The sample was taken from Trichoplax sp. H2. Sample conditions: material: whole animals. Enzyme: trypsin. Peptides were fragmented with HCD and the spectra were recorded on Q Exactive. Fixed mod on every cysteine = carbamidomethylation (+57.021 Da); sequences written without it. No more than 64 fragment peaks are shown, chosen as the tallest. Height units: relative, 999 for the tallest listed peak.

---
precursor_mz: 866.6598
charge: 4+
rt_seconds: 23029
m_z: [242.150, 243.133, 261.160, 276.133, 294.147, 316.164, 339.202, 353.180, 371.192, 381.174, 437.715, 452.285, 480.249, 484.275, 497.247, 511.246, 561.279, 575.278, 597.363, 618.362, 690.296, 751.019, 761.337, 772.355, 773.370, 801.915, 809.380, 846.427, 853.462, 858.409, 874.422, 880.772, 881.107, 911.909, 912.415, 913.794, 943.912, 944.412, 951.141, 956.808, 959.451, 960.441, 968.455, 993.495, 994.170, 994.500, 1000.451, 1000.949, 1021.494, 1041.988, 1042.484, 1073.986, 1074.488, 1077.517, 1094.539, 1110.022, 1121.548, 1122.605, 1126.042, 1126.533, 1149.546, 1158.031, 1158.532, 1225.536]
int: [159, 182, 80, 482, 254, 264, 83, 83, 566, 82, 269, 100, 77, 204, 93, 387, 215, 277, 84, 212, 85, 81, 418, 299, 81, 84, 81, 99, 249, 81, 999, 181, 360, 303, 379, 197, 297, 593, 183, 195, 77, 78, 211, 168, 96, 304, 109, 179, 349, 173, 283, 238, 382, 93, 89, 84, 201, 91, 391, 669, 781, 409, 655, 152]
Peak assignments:
ion	m/z
y2 +M[Oxidation]K	294.147
y4 +SV	480.249
y7 +TYN	858.409
y8 +T	959.451
y10 +HE	1225.536
y17++	943.912
y18++ +L	1000.451
y19++ +F	1073.986
y21++ +PA	1158.031
y21+++	772.355
y26+++	968.455
b5	690.296
b6 +A	761.337
b6++	381.174
b7 +L	874.422
b7++	437.715
b8 +F	1021.494
b8++	511.246
b9 +Q	1149.546
b9++	575.278
y17-CH4SO++	911.909
y19-CH4SO++	1041.988
y21-CH4SO++	1126.042
a7	846.427
a8	993.495
a9	1121.548
int. AGI	242.150
int. PAF	316.164
y17-CH4SO++ isotope	912.415
y17++ isotope	944.412
y18++ isotope	1000.949
y19-CH4SO++ isotope	1042.484
y19++ isotope	1074.488
y21-CH4SO++ isotope	1126.533
y21++ isotope	1158.532
Potential peptides:
#1 FRCPEALFQPAFLGM[Oxidation]ESAGIHETTYNSVM[Oxidation]K: good, 90%
PTMs: oxidation on M15 and oxidation on M29
Theoretical neutral mass: 3462.6047 Da
Precursor error: +1.6 ppm
Share of listed intensity explained: 69%
Protein match: Actin (actin, Q7YTV5)
Neutral mass: 3462.610 Da
Stretches of unproven order: F1-P4, P10-A11, G14-I20, H21-E22, T24-N26, S27-V28, M29-K30